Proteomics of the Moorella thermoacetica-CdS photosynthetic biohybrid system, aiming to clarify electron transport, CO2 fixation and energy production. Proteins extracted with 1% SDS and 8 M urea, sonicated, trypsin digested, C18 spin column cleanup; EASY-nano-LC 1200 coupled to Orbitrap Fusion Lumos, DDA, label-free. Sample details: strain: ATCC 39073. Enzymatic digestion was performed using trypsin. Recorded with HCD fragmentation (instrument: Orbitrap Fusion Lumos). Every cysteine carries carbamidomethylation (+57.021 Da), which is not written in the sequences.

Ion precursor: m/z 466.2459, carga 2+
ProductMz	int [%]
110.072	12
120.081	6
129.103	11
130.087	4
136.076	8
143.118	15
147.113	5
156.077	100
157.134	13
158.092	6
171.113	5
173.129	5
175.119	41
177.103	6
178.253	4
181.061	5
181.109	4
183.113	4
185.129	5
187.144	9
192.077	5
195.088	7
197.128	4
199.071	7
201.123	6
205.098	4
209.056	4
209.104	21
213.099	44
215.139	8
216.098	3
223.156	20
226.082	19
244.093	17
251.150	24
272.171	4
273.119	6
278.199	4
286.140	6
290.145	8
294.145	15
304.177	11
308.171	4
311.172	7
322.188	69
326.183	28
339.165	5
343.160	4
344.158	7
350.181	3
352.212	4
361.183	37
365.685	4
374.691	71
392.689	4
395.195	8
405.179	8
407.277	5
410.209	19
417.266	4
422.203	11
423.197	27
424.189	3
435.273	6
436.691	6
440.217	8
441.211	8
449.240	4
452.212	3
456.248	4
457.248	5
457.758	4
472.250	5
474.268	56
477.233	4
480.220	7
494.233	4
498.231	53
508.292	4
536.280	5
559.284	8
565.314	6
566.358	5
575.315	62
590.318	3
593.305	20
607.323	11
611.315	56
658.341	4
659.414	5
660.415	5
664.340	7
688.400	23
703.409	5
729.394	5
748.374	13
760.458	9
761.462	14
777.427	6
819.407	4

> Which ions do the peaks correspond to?
m/z 175.12: y1+ +R
m/z 290.15: y2+ +D
m/z 361.18: y3+ +A
m/z 474.27: y4+ +L
m/z 575.32: y5+ +T
m/z 688.40: y6+ +L
m/z 244.09: b2+ +EN
m/z 158.09: y1-NH3+
m/z 273.12: y2-NH3+
m/z 344.16: y3-NH3+
m/z 226.08: b2-H2O+
m/z 339.17: b3-H2O+
m/z 440.22: b4-H2O+
m/z 216.10: a2+

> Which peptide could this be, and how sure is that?
ENLTLADR
Confidence: very high, 99%

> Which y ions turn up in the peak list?
y1, y2, y3, y4, y5 and y6.